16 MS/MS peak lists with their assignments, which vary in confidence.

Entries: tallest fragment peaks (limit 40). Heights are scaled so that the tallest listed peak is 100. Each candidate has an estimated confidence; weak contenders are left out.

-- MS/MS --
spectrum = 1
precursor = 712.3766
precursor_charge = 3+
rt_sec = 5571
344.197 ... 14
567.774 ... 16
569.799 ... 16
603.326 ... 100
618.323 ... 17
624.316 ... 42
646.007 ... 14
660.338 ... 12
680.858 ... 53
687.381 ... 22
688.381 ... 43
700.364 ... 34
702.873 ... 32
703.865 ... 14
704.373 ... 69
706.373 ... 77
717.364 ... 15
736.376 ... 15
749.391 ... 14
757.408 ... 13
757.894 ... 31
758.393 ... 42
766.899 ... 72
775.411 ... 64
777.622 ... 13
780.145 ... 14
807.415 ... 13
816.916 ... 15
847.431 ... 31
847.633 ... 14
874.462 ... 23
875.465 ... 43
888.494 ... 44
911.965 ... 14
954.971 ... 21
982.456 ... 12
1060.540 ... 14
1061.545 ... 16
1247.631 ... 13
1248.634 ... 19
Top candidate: LSIQDNNVDLILATPPFSR, carrying a sodium ion in place of a proton (+21.982 Da) at an undetermined site
Confidence in the match: 0.40
Measured neutral mass: 2134.108 Da
Fragment ions: 603.326 = y5, 704.373 = y6, 706.373 = precursor-H2O³⁺, 775.411 = y7, 847.431 = y15²⁺, 888.494 = y8, 1247.631 = b11, 1248.634 = b11+i

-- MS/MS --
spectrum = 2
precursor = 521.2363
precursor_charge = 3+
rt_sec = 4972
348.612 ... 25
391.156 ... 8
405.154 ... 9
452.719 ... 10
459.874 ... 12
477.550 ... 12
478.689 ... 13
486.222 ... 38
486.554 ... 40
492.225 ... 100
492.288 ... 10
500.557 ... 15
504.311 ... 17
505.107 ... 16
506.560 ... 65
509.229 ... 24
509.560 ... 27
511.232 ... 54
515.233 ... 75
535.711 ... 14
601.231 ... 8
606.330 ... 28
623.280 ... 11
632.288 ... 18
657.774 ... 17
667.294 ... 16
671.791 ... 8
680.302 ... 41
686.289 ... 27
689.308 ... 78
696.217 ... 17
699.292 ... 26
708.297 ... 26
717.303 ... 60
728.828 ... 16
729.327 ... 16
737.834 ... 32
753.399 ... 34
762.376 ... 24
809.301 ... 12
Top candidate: SPNTEEIFNMLTK + a calcium ion in place of two protons (+37.947 Da) (site open)
Confidence in the match: 0.90
Measured neutral mass: 1560.687 Da
Fragment ions: 459.874 = y11³⁺, 492.225 = y12³⁺, 492.288 = y4, 515.233 = precursor-H2O³⁺, 606.330 = y5, 623.280 = y10-H2O²⁺, 632.288 = y10²⁺, 680.302 = y11-H2O²⁺, 689.308 = y11²⁺, 696.217 = b6, 728.828 = y12-H2O²⁺, 729.327 = y12-NH3²⁺, 737.834 = y12²⁺, 753.399 = y6, 809.301 = b7

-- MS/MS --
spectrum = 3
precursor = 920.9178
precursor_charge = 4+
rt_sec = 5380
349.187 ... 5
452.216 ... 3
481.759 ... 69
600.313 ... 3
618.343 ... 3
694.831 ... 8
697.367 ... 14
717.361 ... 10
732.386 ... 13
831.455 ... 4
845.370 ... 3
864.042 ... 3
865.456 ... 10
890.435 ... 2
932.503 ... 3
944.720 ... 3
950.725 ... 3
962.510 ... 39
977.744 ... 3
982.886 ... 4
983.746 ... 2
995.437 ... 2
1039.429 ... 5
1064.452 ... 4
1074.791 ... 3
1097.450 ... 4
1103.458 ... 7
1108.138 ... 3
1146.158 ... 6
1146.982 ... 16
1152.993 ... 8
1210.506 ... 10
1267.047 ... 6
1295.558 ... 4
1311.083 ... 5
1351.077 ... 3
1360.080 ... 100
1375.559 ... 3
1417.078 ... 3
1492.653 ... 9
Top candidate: APEGDDFLSLHADS(ph)DGEGALQVDLGEPPAPPAADAR
Confidence in the match: 0.45
Close rivals: APEGDDFLS(ph)LHADSDGEGALQVDLGEPPAPPAADAR (confidence 0.35)
These differ only in where the modification sits.
Protein: Splicing factor, arginine/serine-rich 19 (Scaf1, Q5U4C3)
Measured neutral mass: 3679.642 Da
Fragment ions for the leading candidate: 349.187 = y7²⁺, 452.216 = internal-PPAAD, 481.759 = y10²⁺, 600.313 = y6, 697.367 = y7, 845.370 = b8, 865.456 = y9, 962.510 = y10, 982.886 = b19²⁺, 1039.429 = b20²⁺, 1103.458 = b21²⁺, 1152.993 = b22²⁺, 1210.506 = b23²⁺, 1267.047 = b24²⁺, 1295.558 = b25²⁺, 1311.083 = b26-H3PO4²⁺, 1351.077 = b26-H2O²⁺, 1360.080 = b26²⁺, 1492.653 = b29²⁺

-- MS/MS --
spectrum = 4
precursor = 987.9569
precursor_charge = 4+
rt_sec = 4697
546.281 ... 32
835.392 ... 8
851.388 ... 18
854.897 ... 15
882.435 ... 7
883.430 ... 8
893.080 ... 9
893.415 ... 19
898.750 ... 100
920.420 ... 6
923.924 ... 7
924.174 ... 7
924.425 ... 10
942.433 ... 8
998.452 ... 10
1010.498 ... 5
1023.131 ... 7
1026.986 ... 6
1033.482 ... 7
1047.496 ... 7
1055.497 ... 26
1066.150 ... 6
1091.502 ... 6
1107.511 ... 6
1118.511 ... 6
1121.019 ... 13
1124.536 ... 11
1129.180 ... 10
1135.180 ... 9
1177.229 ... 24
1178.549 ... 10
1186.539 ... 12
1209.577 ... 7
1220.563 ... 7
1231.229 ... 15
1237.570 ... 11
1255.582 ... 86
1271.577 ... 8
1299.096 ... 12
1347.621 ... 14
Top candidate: VSAPPGSSAQQNMPPQMMGGPIQASAEVAQQGTM(ox)WQGR with a sodium ion in place of a proton (+21.982 Da); the site is not settled
Confidence in the match: 0.40
Measured neutral mass: 3947.798 Da
Fragment ions: 546.281 = y4, 851.388 = y7, 882.435 = b10, 893.415 = y16²⁺, 1010.498 = b11, 1026.986 = y19²⁺, 1055.497 = y20²⁺, 1107.511 = y9, 1121.019 = y21²⁺, 1124.536 = b12, 1178.549 = y10, 1186.539 = y22²⁺, 1237.570 = b13-H2O, 1255.582 = b13, 1299.096 = y24²⁺, 1347.621 = y25²⁺

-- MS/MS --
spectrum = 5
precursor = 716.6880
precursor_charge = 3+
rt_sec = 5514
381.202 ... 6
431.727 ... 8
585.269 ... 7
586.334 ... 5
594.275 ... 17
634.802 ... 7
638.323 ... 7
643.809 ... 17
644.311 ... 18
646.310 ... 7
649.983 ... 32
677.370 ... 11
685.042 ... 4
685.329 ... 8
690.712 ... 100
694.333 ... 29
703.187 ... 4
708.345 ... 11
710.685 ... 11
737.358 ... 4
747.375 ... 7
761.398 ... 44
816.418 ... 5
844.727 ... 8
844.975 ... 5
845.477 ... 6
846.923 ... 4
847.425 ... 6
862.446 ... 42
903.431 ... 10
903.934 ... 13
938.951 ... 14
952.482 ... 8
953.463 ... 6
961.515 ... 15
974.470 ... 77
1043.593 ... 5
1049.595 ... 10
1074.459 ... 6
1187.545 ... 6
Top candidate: SIAANM(ox)TFAEIVTPFNIDR and a sodium ion in place of a proton (+21.982 Da), position not fixed by the fragments
Confidence in the match: 0.40
Measured neutral mass: 2147.042 Da
Fragment ions: 381.202 = y6²⁺, 431.727 = y7²⁺, 649.983 = y17³⁺, 710.685 = precursor-H2O³⁺, 761.398 = y6, 862.446 = y7, 903.431 = y15²⁺, 903.934 = y15²⁺+i, 938.951 = y16²⁺, 961.515 = y8, 974.470 = y17²⁺, 1074.459 = b10, 1187.545 = b11

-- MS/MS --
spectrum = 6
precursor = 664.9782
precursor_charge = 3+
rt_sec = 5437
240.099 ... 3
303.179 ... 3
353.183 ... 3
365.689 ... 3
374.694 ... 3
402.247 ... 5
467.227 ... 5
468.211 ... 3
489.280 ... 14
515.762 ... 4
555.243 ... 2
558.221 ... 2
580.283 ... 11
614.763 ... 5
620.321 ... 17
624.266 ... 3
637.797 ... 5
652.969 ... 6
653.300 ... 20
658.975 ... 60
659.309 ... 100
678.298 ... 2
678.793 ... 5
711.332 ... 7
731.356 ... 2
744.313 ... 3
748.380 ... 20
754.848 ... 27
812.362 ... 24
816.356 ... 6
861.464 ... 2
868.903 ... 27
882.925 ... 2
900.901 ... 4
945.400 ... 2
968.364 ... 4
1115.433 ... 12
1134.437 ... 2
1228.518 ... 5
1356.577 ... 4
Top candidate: QQLDSFDEFIQMSVQR with a sodium ion in place of a proton (+21.982 Da); the site is not settled
Confidence in the match: 0.90
Protein: DNA-directed RNA polymerase II subunit RPB2 (Polr2b, Q8CFI7)
Measured neutral mass: 1991.913 Da
Fragment ions: 240.099 = b2-NH3, 303.179 = y2, 353.183 = b3-NH3, 365.689 = y6-H2O²⁺, 374.694 = y6²⁺, 402.247 = y3, 467.227 = b4-H2O, 468.211 = b4-NH3, 489.280 = y4, 555.243 = b5-NH3, 580.283 = y9²⁺, 620.321 = y5, 637.797 = y10²⁺, 658.975 = precursor-H2O³⁺, 659.309 = precursor-NH3³⁺, 711.332 = y11²⁺, 731.356 = y6-NH3, 748.380 = y6, 754.848 = y12²⁺, 812.362 = y13²⁺, 816.356 = b7-H2O, 861.464 = y7, 868.903 = y14²⁺, 968.364 = b8-NH3, 1115.433 = b9-NH3, 1228.518 = b10-NH3, 1356.577 = b11-NH3

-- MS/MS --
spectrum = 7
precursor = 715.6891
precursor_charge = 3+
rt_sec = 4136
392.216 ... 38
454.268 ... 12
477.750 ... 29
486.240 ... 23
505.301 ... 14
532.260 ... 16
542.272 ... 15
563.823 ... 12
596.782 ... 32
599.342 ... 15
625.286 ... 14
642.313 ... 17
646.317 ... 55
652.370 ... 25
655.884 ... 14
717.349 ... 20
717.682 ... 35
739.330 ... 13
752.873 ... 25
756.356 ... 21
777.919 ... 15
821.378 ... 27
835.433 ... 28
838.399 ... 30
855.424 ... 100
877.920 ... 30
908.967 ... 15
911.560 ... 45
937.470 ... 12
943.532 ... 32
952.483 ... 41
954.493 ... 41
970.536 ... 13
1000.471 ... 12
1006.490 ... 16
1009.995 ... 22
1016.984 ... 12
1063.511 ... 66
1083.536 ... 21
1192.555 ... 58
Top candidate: none found
Measured neutral mass: 2144.045 Da

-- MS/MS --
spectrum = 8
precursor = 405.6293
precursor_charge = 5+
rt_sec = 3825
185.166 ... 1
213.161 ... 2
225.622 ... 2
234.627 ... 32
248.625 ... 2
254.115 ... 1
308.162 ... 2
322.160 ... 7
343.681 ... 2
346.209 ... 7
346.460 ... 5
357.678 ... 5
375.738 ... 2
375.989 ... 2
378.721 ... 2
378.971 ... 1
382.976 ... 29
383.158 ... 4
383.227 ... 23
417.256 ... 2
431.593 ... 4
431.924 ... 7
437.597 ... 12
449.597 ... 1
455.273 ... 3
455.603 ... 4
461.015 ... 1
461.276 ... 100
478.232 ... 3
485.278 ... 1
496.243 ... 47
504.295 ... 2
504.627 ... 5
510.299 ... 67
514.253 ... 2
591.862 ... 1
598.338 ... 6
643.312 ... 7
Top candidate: SPS(-h2o)ELFAQHIVTIVHHVK
Confidence in the match: 0.15
Close rivals: S(-h2o)PSELFAQHIVTIVHHVK (confidence 0.15); SPSE(-h2o)LFAQHIVTIVHHVK (confidence 0.05)
These differ only in where the modification sits.
Measured neutral mass: 2023.110 Da
Fragment ions for the leading candidate: 185.166 = internal-IV-CO, 213.161 = internal-IV, 254.115 = b3, 383.158 = b4, 417.256 = y7²⁺, 437.597 = y11³⁺, 461.276 = y12³⁺, 478.232 = b5-H2O, 496.243 = b5, 510.299 = y13³⁺, 591.862 = y10²⁺, 643.312 = b6

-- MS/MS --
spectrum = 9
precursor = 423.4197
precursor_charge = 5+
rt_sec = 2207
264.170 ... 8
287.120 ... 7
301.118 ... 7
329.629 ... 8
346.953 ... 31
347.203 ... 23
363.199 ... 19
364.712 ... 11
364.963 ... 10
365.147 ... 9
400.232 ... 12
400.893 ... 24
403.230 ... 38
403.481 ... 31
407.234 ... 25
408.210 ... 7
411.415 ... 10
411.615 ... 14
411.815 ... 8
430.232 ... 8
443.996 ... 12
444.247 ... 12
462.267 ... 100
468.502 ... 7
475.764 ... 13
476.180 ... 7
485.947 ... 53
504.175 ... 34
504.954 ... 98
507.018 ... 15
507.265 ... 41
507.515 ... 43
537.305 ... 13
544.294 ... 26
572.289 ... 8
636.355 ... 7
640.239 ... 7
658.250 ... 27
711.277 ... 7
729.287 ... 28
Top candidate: DQN(-nh3)YPGAIAIHHPNVAEKR
Confidence in the match: 0.40
Close rivals: DQ(-nh3)NYPGAIAIHHPNVAEKR (confidence 0.35)
These differ only in where the modification sits.
Measured neutral mass: 2112.062 Da
Fragment ions for the leading candidate: 363.199 = y9³⁺, 400.893 = y10³⁺, 407.234 = y7²⁺, 462.267 = y12³⁺, 475.764 = y8²⁺, 476.180 = a4, 485.947 = y13³⁺, 504.175 = b4, 504.954 = y14³⁺, 537.305 = y15³⁺, 544.294 = y9²⁺, 636.355 = y11²⁺, 640.239 = b6-H2O, 658.250 = b6, 711.277 = b7-H2O, 729.287 = b7

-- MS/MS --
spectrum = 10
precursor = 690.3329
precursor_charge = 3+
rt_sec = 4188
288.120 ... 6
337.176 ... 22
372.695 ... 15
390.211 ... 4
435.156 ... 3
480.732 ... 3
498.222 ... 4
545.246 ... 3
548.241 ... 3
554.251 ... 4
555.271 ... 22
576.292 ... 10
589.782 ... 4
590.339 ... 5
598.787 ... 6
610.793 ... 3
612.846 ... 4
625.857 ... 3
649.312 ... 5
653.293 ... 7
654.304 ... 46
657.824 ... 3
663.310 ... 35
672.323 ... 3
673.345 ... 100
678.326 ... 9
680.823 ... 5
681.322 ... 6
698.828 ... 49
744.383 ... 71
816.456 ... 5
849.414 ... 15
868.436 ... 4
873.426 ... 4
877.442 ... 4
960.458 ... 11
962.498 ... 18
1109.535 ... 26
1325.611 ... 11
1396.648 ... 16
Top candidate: (fo)-SEASLHPVLM(ox)SEAPWNTR
Confidence in the match: 0.40
Close rivals: SEAS(fo)LHPVLM(ox)SEAPWNTR (confidence 0.20); S(fo)EASLHPVLM(ox)SEAPWNTR (confidence 0.10)
These differ only in where the modification sits.
Measured neutral mass: 2067.977 Da
Fragment ions for the leading candidate: 288.120 = a3, 337.176 = y5²⁺, 372.695 = y6²⁺, 390.211 = y3, 435.156 = internal-M(ox)SEA, 480.732 = y8²⁺, 498.222 = b5-H2O, 545.246 = y9-H2O²⁺, 554.251 = y9²⁺, 555.271 = b10²⁺, 576.292 = y4, 589.782 = b11-H2O²⁺, 598.787 = b11²⁺, 610.793 = y10²⁺, 653.293 = b6, 654.304 = b12-H2O²⁺, 663.310 = b12²⁺, 673.345 = y5, 698.828 = b13²⁺, 744.383 = y6, 849.414 = b8, 868.436 = y15-H2O²⁺, 873.426 = y7, 877.442 = y15²⁺, 960.458 = y8, 962.498 = b9, 1109.535 = b10, 1325.611 = b12, 1396.648 = b13

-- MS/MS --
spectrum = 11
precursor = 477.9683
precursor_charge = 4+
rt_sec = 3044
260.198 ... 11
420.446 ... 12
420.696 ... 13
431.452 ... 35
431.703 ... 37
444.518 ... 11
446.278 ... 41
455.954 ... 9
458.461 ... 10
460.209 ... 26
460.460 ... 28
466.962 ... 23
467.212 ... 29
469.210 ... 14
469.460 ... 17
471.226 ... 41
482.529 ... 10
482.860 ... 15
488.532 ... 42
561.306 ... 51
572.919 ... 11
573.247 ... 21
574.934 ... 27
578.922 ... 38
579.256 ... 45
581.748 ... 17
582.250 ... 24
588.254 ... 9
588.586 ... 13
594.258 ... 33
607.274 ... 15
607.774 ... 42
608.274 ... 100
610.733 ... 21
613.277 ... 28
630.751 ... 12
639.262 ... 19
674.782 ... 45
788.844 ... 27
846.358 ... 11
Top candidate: ADTQTYQPYNKDWIK with a calcium ion in place of two protons (+37.947 Da); the site is not settled
Confidence in the match: 0.30
Measured neutral mass: 1907.844 Da
Fragment ions: 260.198 = y2, 446.278 = y3, 460.209 = y14⁴⁺, 460.460 = y14⁴⁺+i, 561.306 = y4, 613.277 = y14³⁺, 674.782 = b11²⁺

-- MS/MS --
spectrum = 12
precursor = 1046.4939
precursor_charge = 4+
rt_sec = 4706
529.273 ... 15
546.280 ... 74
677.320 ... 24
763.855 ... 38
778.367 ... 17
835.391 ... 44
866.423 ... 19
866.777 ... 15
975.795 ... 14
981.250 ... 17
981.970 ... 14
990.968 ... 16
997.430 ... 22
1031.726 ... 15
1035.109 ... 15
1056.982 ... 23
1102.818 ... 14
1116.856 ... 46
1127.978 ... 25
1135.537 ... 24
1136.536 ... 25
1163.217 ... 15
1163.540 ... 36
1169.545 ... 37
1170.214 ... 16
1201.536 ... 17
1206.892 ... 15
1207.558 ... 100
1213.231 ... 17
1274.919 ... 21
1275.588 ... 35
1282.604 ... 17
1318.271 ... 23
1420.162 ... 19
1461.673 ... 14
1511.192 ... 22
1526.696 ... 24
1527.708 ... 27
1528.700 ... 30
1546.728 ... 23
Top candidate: DRVSAPPGSSAQQNMPPQMMGGPIQASAEVAQQGTMWQGR as its M+1 isotope
Confidence in the match: 0.40
Close rivals: DRVSAPPGSSAQQNMPPQMMGGPIQASAEVAQ(deam)QGTMWQGR (confidence 0.10); DRVSAPPGSSAQQNMPPQMMGGPIQASAEVAQQ(deam)GTMWQGR (confidence 0.05)
Measured neutral mass: 4181.946 Da (M+1 peak)
Fragment ions for the leading candidate: 529.273 = b5, 546.280 = y4, 677.320 = y5, 763.855 = b15²⁺, 778.367 = y6, 835.391 = y7, 1136.536 = b12-NH3, 1526.696 = b15, 1527.708 = b15+i, 1528.700 = b15+2i

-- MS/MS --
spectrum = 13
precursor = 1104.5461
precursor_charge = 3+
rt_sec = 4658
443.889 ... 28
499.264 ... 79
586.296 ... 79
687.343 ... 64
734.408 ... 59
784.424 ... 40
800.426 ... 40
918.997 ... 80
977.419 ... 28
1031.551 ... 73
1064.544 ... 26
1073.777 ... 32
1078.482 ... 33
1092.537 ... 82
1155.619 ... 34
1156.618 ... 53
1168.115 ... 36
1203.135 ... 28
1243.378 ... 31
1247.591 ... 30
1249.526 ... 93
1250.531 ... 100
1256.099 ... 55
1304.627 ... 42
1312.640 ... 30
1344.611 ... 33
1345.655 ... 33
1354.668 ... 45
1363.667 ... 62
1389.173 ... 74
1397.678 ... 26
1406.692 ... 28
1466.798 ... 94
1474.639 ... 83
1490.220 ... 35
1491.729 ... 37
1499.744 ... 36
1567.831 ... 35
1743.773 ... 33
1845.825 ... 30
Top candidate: no reliable match
Measured neutral mass: 3310.616 Da

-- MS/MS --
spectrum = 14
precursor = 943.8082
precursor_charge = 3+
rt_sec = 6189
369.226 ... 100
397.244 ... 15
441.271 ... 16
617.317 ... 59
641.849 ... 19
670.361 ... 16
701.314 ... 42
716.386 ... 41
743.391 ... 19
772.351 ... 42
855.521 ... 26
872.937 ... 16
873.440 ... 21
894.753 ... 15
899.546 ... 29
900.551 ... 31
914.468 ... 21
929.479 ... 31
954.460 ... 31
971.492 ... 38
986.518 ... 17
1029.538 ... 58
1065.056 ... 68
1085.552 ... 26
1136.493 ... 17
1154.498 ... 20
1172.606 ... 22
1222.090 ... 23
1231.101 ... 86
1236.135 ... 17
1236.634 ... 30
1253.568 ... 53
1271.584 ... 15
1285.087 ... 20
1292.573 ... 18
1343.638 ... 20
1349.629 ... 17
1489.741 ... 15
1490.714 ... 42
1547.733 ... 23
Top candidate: (fo)-TTQQDVASLLEEFGPIESINM(ox)IPPR
Confidence in the match: 0.15
Close rivals: T(fo)TQQDVASLLEEFGPIESINM(ox)IPPR (confidence 0.10); TT(fo)QQDVASLLEEFGPIESINM(ox)IPPR (confidence 0.10)
These differ only in where the modification sits.
Measured neutral mass: 2828.403 Da
Fragment ions for the leading candidate: 369.226 = y3, 641.849 = y11²⁺, 670.361 = y12²⁺, 701.314 = b6, 743.391 = y6, 772.351 = b7, 872.937 = y15²⁺, 873.440 = y15²⁺+i, 929.479 = y16²⁺, 954.460 = b9-H2O, 1029.538 = y18²⁺, 1065.056 = y19²⁺, 1085.552 = b10, 1236.135 = y22²⁺, 1236.634 = y22²⁺+i, 1343.638 = b12, 1490.714 = b13, 1547.733 = b14

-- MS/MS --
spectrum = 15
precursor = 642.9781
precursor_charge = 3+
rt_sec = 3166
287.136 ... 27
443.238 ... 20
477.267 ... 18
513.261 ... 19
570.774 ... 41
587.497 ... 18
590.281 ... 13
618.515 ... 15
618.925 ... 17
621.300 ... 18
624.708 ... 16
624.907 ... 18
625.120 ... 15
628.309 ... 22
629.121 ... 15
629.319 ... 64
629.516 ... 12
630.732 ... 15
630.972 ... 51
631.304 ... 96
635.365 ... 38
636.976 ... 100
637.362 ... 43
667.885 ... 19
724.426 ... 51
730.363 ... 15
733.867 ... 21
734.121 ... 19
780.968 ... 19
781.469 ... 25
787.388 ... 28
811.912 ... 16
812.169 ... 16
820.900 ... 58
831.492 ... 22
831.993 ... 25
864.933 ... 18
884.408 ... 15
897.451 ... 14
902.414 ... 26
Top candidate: TPM(ox)LHSLTQDGTWRPGN
Confidence in the match: 0.85
Calculated mass: 1925.9054 Da
Share of listed intensity explained: 39%
Protein: Protein Shroom2 (Shroom2, A2ALU4)
Measured neutral mass: 1925.912 Da
Peptide ends: one end was not made by the enzyme
Fragment ions: 287.136 = y3, 443.238 = y4, 513.261 = b9²⁺, 570.774 = b10²⁺, 590.281 = b11-H2O²⁺, 629.319 = y5, 636.976 = precursor-H2O³⁺, 730.363 = y6, 787.388 = y7, 820.900 = b14²⁺, 884.408 = y8-H2O, 897.451 = b8, 902.414 = y8

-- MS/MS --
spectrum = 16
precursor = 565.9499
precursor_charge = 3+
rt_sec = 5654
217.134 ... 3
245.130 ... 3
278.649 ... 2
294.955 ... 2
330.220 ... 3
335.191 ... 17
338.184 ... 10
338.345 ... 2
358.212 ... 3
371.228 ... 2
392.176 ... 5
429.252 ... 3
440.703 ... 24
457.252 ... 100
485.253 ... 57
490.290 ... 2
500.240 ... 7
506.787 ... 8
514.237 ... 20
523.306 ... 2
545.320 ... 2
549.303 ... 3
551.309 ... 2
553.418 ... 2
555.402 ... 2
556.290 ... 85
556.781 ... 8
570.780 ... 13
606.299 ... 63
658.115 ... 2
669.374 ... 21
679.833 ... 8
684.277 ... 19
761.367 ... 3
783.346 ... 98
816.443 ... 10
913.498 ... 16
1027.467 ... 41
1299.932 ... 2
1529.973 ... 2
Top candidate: (fo)-NQHFEVPFIAFYR
Confidence in the match: 0.45
Measured neutral mass: 1694.828 Da
Fragment ions: 217.134 = internal-PF-CO, 245.130 = internal-PF, 278.649 = y4²⁺, 335.191 = y5²⁺, 338.184 = y2, 358.212 = internal-PFI, 392.176 = b6²⁺, 429.252 = internal-PFIA, 440.703 = b7²⁺, 457.252 = y7²⁺, 485.253 = y3, 506.787 = y8²⁺, 514.237 = b8²⁺, 556.290 = y4, 570.780 = b9²⁺, 606.299 = b10²⁺, 669.374 = y5, 679.833 = b11²⁺, 684.277 = b5, 761.367 = b12²⁺, 783.346 = b6, 816.443 = y6, 913.498 = y7, 1027.467 = b8

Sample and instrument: Species of origin: Mus musculus. Experimental condition: strain: mouse embryonic stem cells; material: nuclear extract; treatment: DSSO cross-linking; extract: anti-ARID1A immunoprecipitation, high-pH reversed-phase fractionated. The enzyme used for digestion was trypsin. Instrument: Orbitrap Fusion Lumos (fragmentation by CID).